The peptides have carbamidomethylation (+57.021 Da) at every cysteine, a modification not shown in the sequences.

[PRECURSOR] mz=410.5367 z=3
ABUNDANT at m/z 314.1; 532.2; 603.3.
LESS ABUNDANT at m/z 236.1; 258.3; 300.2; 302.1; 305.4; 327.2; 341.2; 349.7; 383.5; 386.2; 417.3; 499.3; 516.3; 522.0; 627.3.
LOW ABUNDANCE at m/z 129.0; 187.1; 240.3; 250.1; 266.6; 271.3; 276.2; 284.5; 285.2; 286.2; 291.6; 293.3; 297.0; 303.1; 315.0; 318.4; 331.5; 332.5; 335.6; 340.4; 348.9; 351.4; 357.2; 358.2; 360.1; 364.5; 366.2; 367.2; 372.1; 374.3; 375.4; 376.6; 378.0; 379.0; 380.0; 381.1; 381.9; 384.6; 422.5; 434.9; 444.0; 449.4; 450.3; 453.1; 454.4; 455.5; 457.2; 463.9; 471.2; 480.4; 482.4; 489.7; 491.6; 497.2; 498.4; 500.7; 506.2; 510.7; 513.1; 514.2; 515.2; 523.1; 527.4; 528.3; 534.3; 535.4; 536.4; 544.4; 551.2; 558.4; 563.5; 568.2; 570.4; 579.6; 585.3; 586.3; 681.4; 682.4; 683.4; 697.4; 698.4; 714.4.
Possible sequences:
* NRDLQADNQR (confidence 99%)
Formula: C47H80N20O19; Theoretical neutral mass: 1228.5909 Da; Intensity explained: 48%; Cleavages seen: 6 of 9; Precursor neutral mass: 1228.588 Da; Stretches of unproven order: N1-R2, N8-R10
Peak assignments:
271.3	b2
302.1	y5++
305.4	b5-H2O++
314.1	b5++
349.7	b6++
357.2	y6-H2O++
366.2	y6++
386.2	b3
417.3	y3
499.3	b4
514.2	y4-H2O
532.2	y4
585.3	y5-H2O
603.3	y5
627.3	b5
698.4	b6

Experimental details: The study covers Mus musculus and Rattus norvegicus. Conditions of this sample: material: brain membrane fraction; treatment: affinity purification with anti-CAC1A; method: Orbitrap Elite, CID top10. Cleavage enzyme: trypsin. Fragmented using CID. The fragment scans are low resolution (about ±0.5 m/z).